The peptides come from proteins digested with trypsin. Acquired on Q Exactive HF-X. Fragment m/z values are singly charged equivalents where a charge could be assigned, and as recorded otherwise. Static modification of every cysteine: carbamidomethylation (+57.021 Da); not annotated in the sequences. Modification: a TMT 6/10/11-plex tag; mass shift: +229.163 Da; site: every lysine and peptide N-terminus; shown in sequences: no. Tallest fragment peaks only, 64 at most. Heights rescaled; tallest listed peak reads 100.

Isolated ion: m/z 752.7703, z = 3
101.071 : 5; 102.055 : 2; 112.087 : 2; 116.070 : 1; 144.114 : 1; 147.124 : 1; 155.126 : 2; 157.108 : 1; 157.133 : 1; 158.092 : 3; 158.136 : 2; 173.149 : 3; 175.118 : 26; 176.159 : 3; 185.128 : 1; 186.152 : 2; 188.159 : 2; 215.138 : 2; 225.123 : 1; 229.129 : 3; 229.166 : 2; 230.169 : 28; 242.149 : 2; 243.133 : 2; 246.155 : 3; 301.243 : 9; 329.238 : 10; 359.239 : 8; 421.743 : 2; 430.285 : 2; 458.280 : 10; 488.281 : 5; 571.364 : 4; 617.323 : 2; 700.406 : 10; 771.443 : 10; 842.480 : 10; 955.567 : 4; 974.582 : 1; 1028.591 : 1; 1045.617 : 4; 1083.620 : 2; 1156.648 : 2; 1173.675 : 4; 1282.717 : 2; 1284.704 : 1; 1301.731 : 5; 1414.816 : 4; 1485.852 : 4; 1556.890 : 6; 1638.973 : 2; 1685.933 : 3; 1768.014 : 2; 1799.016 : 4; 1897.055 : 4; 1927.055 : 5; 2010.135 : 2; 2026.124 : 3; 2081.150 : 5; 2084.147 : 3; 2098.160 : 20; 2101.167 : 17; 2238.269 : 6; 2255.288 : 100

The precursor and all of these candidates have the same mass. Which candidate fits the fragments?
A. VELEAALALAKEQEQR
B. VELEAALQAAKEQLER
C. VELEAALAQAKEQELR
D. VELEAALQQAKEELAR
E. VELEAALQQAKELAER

Select D (VELEAALQQAKEELAR). Match counts for b and y ions: 14 for A, 16 for B, 14 for C, 23 for D and 21 for E.

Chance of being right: 99%
Marked peaks:
* 101.071 = imm(Q)
* 102.055 = imm(E)
* 112.087 = imm(R-NH3)
* 157.108 = y1-H2O
* 157.133 = int AL-CO
* 158.092 = y1-NH3
* 175.118 = y1
* 185.128 = int AL
* 215.138 = int EL-CO
* 225.123 = int EL-H2O
* 229.129 = y2-NH3
* 230.169 = whole tag
* 242.149 = int LQ
* 243.133 = int EL
* 246.155 = y2
* 301.243 = a1
* 329.238 = b1
* 359.239 = y3
* 430.285 = a2
* 458.280 = b2
* 488.281 = y4
* 571.364 = b3
* 617.323 = y5
* 700.406 = b4
* 771.443 = b5
* 842.480 = b6
* 955.567 = b7
* 974.582 = y6
* 1028.591 = y7-NH3
* 1045.617 = y7
* 1083.620 = b8
* 1156.648 = y8-NH3
* 1173.675 = y8
* 1282.717 = b10
* 1284.704 = y9-NH3
* 1301.731 = y9
* 1414.816 = y10
* 1485.852 = y11
* 1556.890 = y12
* 1685.933 = y13
* 1799.016 = y14